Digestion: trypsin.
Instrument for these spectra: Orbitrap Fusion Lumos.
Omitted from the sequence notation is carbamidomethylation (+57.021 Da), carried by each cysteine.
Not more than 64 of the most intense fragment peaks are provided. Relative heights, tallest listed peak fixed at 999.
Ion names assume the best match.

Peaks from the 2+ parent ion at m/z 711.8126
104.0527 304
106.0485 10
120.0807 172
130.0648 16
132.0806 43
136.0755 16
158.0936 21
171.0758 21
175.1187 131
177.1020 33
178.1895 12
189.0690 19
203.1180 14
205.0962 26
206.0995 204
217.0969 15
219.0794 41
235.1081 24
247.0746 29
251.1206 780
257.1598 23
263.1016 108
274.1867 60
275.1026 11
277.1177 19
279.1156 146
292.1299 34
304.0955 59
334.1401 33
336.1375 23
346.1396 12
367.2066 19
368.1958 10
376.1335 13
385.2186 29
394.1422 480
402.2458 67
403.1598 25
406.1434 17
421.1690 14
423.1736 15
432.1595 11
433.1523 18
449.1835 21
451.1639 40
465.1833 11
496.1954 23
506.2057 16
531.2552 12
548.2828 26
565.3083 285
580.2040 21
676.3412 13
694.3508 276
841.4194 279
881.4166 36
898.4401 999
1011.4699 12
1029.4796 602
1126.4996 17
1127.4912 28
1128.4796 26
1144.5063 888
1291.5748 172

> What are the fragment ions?
175.1187,y1 +R
274.1867,y2 +V
402.2458,y3 +Q
565.3083,y4 +Y
694.3508,y5 +E
841.4194,y6 +F
898.4401,y7 +G
1029.4796,y8 +M
1144.5063,y9 +D
1291.5748,y10 +F
279.1156,b2 +MF
394.1422,b3 +D
158.0936,y1-NH3
257.1598,y2-NH3
385.2186,y3-NH3
548.2828,y4-NH3
676.3412,y5-H2O
881.4166,y7-NH3
1011.4699,y8-H2O
1126.4996,y9-H2O
376.1335,b3-H2O
251.1206,a2
177.1020,internal-GF-CO
189.0690,internal-MG
205.0962,internal-GF
219.0794,internal-DM-CO
235.1081,internal-FD-CO
247.0746,internal-DM
263.1016,internal-FD
277.1177,internal-FE
292.1299,internal-YQ
304.0955,internal-DMG
334.1401,internal-GFE
336.1375,internal-MGF
403.1598,internal-EYQ-H2O
421.1690,internal-EYQ
451.1639,internal-FDMG
104.0527,M immonium
120.0807,F immonium
136.0755,Y immonium

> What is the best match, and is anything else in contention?
MFDMGFEYQVR
P(correct): 99%
Alternative assignments: none close

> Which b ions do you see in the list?
b2 and b3.

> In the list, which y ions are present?
y1, y2, y3, y4, y5, y6, y7, y8, y9 and y10.